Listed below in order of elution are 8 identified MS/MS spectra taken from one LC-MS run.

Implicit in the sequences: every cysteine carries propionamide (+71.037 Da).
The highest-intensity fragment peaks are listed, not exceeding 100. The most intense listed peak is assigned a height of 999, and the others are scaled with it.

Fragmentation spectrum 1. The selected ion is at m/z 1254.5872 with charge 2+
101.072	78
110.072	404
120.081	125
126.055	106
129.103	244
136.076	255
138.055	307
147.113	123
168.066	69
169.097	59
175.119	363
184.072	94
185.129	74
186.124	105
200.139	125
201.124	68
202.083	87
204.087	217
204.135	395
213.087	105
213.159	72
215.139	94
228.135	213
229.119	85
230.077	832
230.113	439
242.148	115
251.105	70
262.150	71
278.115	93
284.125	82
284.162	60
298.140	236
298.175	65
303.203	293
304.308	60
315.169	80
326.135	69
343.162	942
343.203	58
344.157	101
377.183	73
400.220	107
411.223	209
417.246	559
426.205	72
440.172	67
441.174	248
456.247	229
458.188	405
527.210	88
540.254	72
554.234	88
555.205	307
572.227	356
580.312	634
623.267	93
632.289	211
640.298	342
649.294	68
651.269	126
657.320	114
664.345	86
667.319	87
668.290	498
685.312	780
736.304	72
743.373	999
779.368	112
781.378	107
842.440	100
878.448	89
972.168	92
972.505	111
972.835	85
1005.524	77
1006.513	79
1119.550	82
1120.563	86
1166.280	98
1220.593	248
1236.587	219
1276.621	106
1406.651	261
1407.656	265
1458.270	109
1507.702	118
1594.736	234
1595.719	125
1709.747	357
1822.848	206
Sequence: NDIDNLIDSTGETNYVYYNVGK selected as M+1
Confidence: high, 99%
Fragment assignments: 743.373 is y(6); 343.162 is b(3); 230.077 is b(2); 685.312 is b(6); 580.312 is y(5); 417.246 is y(4); 668.290 is b(6)-NH3; 458.188 is b(4); 204.135 is y(2); 1709.747 is y(15); 572.227 is b(5); 555.205 is b(5)-NH3; 303.203 is y(3); 1407.656 is y(12) isotope; 1406.651 is y(12); 136.076 is immonium Y; 441.174 is internal-YYN; 1220.593 is y(10); 129.103 is y(1)-H2O; 1594.736 is y(14); 456.247 is internal-IDNL; 228.135 is internal-NL; 1822.848 is y(16); 200.139 is internal-NL-CO; 147.113 is y(1); 1507.702 is y(13); 657.320 is a(6); 400.220 is y(4)-NH3; 781.378 is b(7)-NH3; 186.124 is y(2)-H2O; 842.440 is y(7); 278.115 is internal-NY; 202.083 is a(2); 229.119 is internal-DI; 1119.550 is y(9); 315.169 is a(3); 377.183 is internal-NYV; 426.205 is internal-YVY; 326.135 is b(3)-NH3; 201.124 is internal-DI-CO; 440.172 is b(4)-H2O

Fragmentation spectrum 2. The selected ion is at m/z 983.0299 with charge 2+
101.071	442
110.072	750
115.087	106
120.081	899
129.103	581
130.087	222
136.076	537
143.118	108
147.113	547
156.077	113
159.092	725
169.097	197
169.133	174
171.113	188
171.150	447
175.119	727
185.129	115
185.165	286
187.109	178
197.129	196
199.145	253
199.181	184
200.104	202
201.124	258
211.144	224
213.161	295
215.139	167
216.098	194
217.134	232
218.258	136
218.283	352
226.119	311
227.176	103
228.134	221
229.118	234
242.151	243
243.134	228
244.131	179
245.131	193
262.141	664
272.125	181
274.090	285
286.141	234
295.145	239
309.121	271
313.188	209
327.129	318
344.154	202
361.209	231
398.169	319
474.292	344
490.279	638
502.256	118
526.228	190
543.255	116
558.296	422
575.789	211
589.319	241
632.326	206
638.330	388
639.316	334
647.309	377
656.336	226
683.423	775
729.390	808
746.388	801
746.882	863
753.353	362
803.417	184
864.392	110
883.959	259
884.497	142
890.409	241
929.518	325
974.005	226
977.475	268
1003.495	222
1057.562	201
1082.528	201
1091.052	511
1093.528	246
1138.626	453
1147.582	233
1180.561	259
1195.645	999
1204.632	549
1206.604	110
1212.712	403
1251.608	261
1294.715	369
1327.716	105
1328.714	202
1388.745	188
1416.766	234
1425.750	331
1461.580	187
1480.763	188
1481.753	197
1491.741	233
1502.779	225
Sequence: VVSGGTHN[Deamidated]HLFLLDLVDK
Confidence: high, 99%
Fragment assignments: 120.081 is immonium F; 746.388 is b(14)^2; 110.072 is immonium H; 262.141 is y(2); 129.103 is y(1)-H2O; 147.113 is y(1); 171.150 is a(2); 1212.712 is y(10); 638.330 is b(7); 753.353 is b(8); 474.292 is y(4); 883.959 is y(16)^2; 199.145 is b(2); 890.409 is b(9); 589.319 is y(5); 1491.741 is b(14); 361.209 is y(3); 974.005 is precursor-H2O^2; 1003.495 is b(10); 130.087 is y(1)-NH3; 575.789 is b(11)^2; 632.326 is b(12)^2; 216.098 is internal-GGT; 803.417 is y(14)-NH3^2; 244.131 is y(2)-H2O; 502.256 is b(10)^2; 1327.716 is y(11)

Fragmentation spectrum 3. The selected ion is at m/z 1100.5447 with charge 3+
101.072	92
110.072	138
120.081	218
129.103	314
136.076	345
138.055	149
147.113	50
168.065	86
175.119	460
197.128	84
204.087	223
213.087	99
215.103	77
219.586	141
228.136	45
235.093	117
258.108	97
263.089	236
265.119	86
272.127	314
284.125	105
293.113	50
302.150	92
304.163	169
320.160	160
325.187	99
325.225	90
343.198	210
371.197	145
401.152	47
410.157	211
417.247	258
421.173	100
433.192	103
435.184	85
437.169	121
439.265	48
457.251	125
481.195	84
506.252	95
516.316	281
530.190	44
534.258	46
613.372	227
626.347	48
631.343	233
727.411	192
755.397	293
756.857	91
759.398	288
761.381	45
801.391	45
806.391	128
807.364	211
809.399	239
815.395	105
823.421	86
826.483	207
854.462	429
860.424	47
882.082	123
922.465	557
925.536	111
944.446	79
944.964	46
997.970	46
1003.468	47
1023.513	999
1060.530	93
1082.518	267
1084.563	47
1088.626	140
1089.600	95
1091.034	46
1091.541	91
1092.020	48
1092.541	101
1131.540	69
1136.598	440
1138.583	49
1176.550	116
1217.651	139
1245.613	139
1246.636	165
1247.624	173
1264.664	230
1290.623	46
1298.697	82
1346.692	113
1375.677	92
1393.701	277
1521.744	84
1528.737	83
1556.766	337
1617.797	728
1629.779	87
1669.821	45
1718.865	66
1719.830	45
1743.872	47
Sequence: VDGVYSADPVKNPDATLYEQLTYQDVLER selected as M+1
Confidence: high, 99%
Fragment assignments: 1023.513 is y(8); 922.465 is y(7); 175.119 is y(1); 1136.598 is y(9); 136.076 is immonium Y; 1556.766 is y(12); 272.127 is b(3); 759.398 is y(6); 516.316 is y(4); 1393.701 is y(11); 417.247 is y(3); 631.343 is y(5); 1264.664 is y(10); 343.198 is a(4); 1247.624 is y(10)-NH3; 304.163 is y(2); 1246.636 is y(21)^2; 320.160 is internal-GVY; 371.197 is b(4); 1245.613 is b(12); 806.391 is b(16)-H2O^2; 437.169 is internal-YSAD; 284.125 is internal-ADP; 815.395 is b(16)^2; 421.173 is internal-YEQ; 213.087 is internal-DP; 258.108 is internal-EQ; 101.072 is immonium Q; 1375.677 is y(11)-H2O; 325.225 is internal-PVK; 1629.779 is b(16); 265.119 is internal-TY; 197.128 is internal-PV; 1528.737 is b(15); 215.103 is b(2); 293.113 is internal-YE; 439.265 is internal-PVKN; 1003.468 is b(10); 944.964 is b(18)-NH3^2; 534.258 is b(5)

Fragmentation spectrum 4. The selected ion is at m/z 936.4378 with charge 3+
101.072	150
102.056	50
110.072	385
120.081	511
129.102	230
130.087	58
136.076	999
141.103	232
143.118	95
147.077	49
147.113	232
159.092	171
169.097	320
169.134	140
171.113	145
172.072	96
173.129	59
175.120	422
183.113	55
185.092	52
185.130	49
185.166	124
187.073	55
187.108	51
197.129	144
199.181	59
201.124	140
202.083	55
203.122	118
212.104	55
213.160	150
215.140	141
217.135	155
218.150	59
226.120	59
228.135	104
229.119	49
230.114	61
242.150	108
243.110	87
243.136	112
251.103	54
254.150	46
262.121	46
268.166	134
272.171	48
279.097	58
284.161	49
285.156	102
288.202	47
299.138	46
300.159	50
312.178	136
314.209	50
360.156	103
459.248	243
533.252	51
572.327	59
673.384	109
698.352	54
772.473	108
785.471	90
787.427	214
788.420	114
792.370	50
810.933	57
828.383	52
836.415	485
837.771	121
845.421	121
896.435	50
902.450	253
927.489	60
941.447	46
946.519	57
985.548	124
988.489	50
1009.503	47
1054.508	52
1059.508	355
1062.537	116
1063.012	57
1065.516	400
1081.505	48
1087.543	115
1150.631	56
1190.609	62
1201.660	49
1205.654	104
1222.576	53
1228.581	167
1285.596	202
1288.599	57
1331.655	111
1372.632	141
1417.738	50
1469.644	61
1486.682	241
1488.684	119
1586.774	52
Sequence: APVSTQNFVDYVNSGYYN[Deamidated]NTIFHR
Confidence: fairly high, 85%
Alternatives: APVSTQNFVDYVNSGYYNN[Deamidated]TIFHR (very low, 10%)
Positional isomers that this scan does not fully resolve.
Fragment assignments (top candidate): 136.076 is immonium Y; 120.081 is immonium F; 175.120 is y(1); 1065.516 is y(8); 110.072 is immonium H; 1059.508 is b(10); 169.097 is b(2); 902.450 is y(7); 459.248 is y(3); 1486.682 is y(12); 141.103 is a(2); 787.427 is y(6); 1285.596 is y(10); 1228.581 is y(9); 101.072 is immonium Q; 197.129 is internal-PV; 215.140 is internal-TI; 1372.632 is y(11); 169.134 is internal-PV-CO; 312.178 is y(2); 268.166 is b(3); 845.421 is b(8); 673.384 is y(5); 243.110 is internal-QN; 1469.644 is y(12)-NH3; 230.114 is internal-TQ; 572.327 is y(4); 279.097 is internal-DY; 202.083 is internal-NS; 212.104 is internal-TQ-H2O; 698.352 is b(7); 251.103 is internal-DY-CO; 1222.576 is b(11); 828.383 is b(8)-NH3; 187.108 is internal-VS; 533.252 is y(8)^2; 284.161 is internal-PVS; 262.121 is internal-NF

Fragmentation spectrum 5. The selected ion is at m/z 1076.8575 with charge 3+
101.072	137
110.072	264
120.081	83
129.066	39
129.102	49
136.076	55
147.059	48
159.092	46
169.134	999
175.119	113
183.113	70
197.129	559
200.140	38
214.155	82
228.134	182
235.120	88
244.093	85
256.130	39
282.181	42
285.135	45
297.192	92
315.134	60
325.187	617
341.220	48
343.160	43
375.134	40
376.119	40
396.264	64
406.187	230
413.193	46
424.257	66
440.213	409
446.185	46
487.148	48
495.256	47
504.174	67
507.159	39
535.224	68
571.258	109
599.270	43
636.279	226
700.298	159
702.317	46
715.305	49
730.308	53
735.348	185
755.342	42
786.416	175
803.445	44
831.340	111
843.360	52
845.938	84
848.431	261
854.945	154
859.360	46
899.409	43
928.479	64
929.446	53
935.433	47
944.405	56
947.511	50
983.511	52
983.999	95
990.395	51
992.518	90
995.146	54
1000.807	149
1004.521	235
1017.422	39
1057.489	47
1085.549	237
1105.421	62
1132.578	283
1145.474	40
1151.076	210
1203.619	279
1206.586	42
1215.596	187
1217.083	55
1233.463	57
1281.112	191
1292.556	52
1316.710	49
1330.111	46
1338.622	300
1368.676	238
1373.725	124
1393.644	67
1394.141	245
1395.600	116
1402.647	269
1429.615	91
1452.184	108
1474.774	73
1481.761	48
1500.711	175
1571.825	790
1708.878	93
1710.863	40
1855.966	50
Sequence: AGVPVQDMEMWQFHPTGIAGAGVLVTEGCR selected as M+1
Confidence: high, 99%
Fragment assignments: 169.134 is internal-VP-CO; 1571.825 is y(16); 325.187 is b(4); 197.129 is internal-VP; 440.213 is internal-PVQD; 1338.622 is y(24)^2; 1132.578 is y(11); 1203.619 is y(12); 1402.647 is y(25)^2; 110.072 is immonium H; 848.431 is y(7); 1394.141 is y(25)-NH3^2; 1085.549 is y(20)^2; 1004.521 is y(9); 406.187 is y(3); 636.279 is y(5); 1151.076 is y(21)^2; 1281.112 is y(23)^2; 1215.596 is y(22)^2; 735.348 is y(6); 228.134 is b(3); 786.416 is y(16)^2; 1500.711 is y(27)^2; 700.298 is internal-PVQDME; 854.945 is y(17)^2; 1000.807 is y(27)^3; 101.072 is a(2); 1373.725 is y(14); 175.119 is y(1); 571.258 is internal-PVQDM; 1452.184 is y(26)^2; 983.999 is y(19)-NH3^2; 1708.878 is y(17); 297.192 is a(4); 992.518 is y(19)^2; 235.120 is internal-HP; 244.093 is internal-QD; 845.938 is y(17)-H2O^2; 120.081 is immonium F; 1474.774 is y(15); 1393.644 is y(25)-H2O^2; 504.174 is internal-QDME; 424.257 is b(5); 928.479 is y(18)^2; 396.264 is a(5); 983.511 is y(19)-H2O^2; 1855.966 is y(18); 1316.710 is y(13); 341.220 is internal-AGVL; 159.092 is immonium W; 446.185 is internal-MWQ; 1330.111 is y(24)-NH3^2; 413.193 is internal-QFH; 285.135 is internal-FH; 343.160 is internal-VQD; 599.270 is internal-WQFH; 1206.586 is y(22)-H2O^2; 376.119 is internal-DME; 375.134 is internal-QDM; 507.159 is internal-DMEM; 256.130 is internal-PTG; 129.066 is b(2); 200.140 is a(3)

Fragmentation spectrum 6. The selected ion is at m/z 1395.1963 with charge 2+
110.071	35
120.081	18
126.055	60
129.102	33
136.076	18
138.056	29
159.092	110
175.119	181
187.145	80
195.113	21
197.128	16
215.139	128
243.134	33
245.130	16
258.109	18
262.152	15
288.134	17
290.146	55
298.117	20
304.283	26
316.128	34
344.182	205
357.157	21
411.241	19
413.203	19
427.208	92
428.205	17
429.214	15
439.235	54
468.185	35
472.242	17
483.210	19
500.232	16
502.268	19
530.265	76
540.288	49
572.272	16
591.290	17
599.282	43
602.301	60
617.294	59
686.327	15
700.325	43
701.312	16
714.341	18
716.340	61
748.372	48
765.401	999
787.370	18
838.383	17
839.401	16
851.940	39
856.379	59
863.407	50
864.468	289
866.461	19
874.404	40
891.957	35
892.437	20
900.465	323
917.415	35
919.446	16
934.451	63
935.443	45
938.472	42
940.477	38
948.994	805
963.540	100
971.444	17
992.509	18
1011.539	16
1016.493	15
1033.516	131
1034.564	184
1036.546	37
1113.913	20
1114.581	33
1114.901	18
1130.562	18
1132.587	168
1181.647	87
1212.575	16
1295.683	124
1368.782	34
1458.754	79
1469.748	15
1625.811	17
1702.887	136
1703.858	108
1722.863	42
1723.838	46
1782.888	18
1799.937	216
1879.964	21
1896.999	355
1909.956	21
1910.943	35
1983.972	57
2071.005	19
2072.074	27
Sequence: TLEWSTSSPPPFYNFAVVPQIHDR selected as M+1
Confidence: high, 99%
Fragment assignments: 765.401 is y(6); 948.994 is y(16)^2; 1896.999 is y(16); 900.465 is y(15)^2; 864.468 is y(7); 1799.937 is y(15); 344.182 is b(3); 1034.564 is y(9); 175.119 is y(1); 1702.887 is y(14); 215.139 is b(2); 1295.683 is y(11); 159.092 is immonium W; 963.540 is y(8); 427.208 is y(3); 1181.647 is y(10); 187.145 is a(2); 1458.754 is y(12); 530.265 is b(4); 716.340 is internal-PPPFYN; 602.301 is internal-PPPFY; 617.294 is b(5); 290.146 is y(2); 439.235 is internal-PPPF; 540.288 is y(4); 748.372 is y(6)-NH3; 599.282 is b(5)-H2O; 700.325 is b(6)-H2O; 874.404 is b(8)-H2O; 851.940 is y(14)^2; 940.477 is y(16)-NH3^2; 891.957 is y(15)-NH3^2; 110.071 is immonium H; 316.128 is internal-EW; 243.134 is internal-LE; 195.113 is internal-PP; 1879.964 is y(16)-NH3; 298.117 is internal-EW-H2O; 502.268 is a(4); 136.076 is immonium Y; 1782.888 is y(15)-NH3; 787.370 is b(7)-H2O; 992.509 is y(17)^2; 120.081 is immonium F; 971.444 is b(9)-H2O; 591.290 is internal-PQIHD; 288.134 is internal-EW-CO; 245.130 is internal-PF; 197.128 is b(2)-H2O; 429.214 is internal-LEW

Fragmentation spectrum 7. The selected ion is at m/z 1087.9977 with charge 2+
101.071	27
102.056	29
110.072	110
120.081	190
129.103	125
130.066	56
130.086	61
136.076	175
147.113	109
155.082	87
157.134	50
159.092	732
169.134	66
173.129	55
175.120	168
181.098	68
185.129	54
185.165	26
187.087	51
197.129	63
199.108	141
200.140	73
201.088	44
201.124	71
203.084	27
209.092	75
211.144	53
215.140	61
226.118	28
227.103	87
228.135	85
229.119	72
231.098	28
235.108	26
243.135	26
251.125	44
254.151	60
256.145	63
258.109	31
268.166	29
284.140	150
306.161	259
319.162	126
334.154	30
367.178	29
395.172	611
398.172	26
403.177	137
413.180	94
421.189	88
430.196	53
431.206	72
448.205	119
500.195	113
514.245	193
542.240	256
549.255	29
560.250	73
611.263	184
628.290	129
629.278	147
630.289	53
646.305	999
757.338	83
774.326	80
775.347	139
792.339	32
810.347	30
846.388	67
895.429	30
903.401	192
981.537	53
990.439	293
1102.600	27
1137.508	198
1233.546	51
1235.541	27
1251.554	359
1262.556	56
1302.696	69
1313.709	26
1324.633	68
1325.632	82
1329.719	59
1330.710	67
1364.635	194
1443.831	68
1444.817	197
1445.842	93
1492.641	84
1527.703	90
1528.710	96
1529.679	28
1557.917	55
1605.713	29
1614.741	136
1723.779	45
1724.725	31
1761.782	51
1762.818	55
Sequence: EPWFSYINFSGAEPTEGDK selected as M+1
Confidence: high, 99%
Fragment assignments: 646.305 is y(6); 159.092 is immonium W; 395.172 is b(3)-H2O; 1251.554 is y(12); 990.439 is y(10); 306.161 is internal-WF-CO; 542.240 is b(4)-H2O; 1137.508 is y(11); 1364.635 is y(13); 903.401 is y(9); 120.081 is immonium F; 136.076 is immonium Y; 284.140 is internal-PW; 629.278 is b(5)-H2O; 199.108 is a(2); 775.347 is y(7); 403.177 is internal-WFS-H2O; 1614.741 is y(15); 628.290 is y(6)-H2O; 319.162 is y(3); 129.103 is y(1)-H2O; 448.205 is y(4); 147.113 is y(1); 1528.710 is y(14) isotope; 413.180 is b(3); 1527.703 is y(14); 421.189 is internal-WFS; 227.103 is b(2); 228.135 is internal-IN; 757.338 is y(7)-H2O; 209.092 is b(2)-H2O; 200.140 is internal-IN-CO; 560.250 is b(4); 431.206 is internal-PWF; 846.388 is y(8); 256.145 is internal-PW-CO; 130.086 is y(1)-NH3; 430.196 is y(4)-H2O; 1761.782 is y(16); 1233.546 is y(12)-H2O; 201.088 is internal-AE; 792.339 is b(6)-H2O; 258.109 is internal-GAE; 810.347 is b(6); 334.154 is internal-WF; 102.056 is a(1); 549.255 is y(5); 231.098 is internal-TE; 235.108 is internal-FS; 398.172 is internal-FSY

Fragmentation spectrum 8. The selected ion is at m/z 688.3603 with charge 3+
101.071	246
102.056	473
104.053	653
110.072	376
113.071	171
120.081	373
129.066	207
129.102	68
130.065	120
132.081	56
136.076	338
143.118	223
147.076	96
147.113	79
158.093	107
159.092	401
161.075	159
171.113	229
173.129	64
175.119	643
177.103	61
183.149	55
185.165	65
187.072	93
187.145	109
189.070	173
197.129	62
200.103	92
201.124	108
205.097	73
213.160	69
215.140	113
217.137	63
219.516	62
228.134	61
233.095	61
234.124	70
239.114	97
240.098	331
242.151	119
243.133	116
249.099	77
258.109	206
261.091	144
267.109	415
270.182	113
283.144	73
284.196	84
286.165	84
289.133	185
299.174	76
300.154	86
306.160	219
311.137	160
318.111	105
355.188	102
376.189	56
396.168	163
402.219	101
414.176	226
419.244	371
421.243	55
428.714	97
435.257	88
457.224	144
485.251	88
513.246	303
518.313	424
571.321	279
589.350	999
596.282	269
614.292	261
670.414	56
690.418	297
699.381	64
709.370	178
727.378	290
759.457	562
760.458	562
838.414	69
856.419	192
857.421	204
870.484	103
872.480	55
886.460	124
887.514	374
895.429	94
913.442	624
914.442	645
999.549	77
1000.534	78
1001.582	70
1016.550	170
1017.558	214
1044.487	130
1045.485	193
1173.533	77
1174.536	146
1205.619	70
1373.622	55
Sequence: HEFVTLEGMEQAVAVIMR selected as M+3
Confidence: fairly high, 90%
Fragment assignments: 589.350 is y(5); 104.053 is immonium M; 914.442 is b(8) isotope; 175.119 is y(1); 913.442 is b(8); 760.458 is y(7) isotope; 759.457 is y(7); 102.056 is immonium E; 518.313 is y(4); 267.109 is b(2); 110.072 is immonium H; 887.514 is y(8); 120.081 is immonium F; 419.244 is y(3); 240.098 is internal-EQ-H2O; 513.246 is b(4); 727.378 is b(6); 596.282 is b(5)-H2O; 614.292 is b(5); 101.071 is immonium Q; 171.113 is internal-AV; 414.176 is b(3); 143.118 is internal-AV-CO; 306.160 is y(2); 1017.558 is y(9) isotope; 258.109 is internal-EQ; 857.421 is b(7) isotope; 1045.485 is b(9) isotope; 856.419 is b(7); 289.133 is y(2)-NH3; 709.370 is b(6)-H2O; 189.070 is internal-GM; 1016.550 is y(9); 396.168 is b(3)-H2O; 161.075 is internal-GM-CO; 1174.536 is b(10) isotope; 457.224 is b(8)^2; 261.091 is internal-ME; 1044.487 is b(9); 242.151 is internal-AVA; 243.133 is internal-LE; 270.182 is internal-VAV; 215.140 is internal-TL; 187.145 is internal-TL-CO; 201.124 is internal-VT; 158.093 is y(1)-NH3; 318.111 is internal-EGM; 870.484 is y(8)-NH3; 355.188 is b(6)-H2O^2; 402.219 is y(3)-NH3; 239.114 is a(2); 428.714 is b(7)^2; 895.429 is b(8)-H2O; 187.072 is internal-EG; 200.103 is internal-QA; 485.251 is a(4); 300.154 is internal-LEG; 284.196 is internal-AVI; 249.099 is b(2)-H2O; 1173.533 is b(10); 299.174 is internal-QAV; 838.414 is b(7)-H2O; 213.160 is internal-VI; 185.165 is internal-VI-CO; 699.381 is a(6); 173.129 is internal-VT-CO; 197.129 is internal-TL-H2O; 233.095 is internal-ME-CO; 376.189 is internal-EFV

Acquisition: Digestion: trypsin. The instrument used was Q Exactive.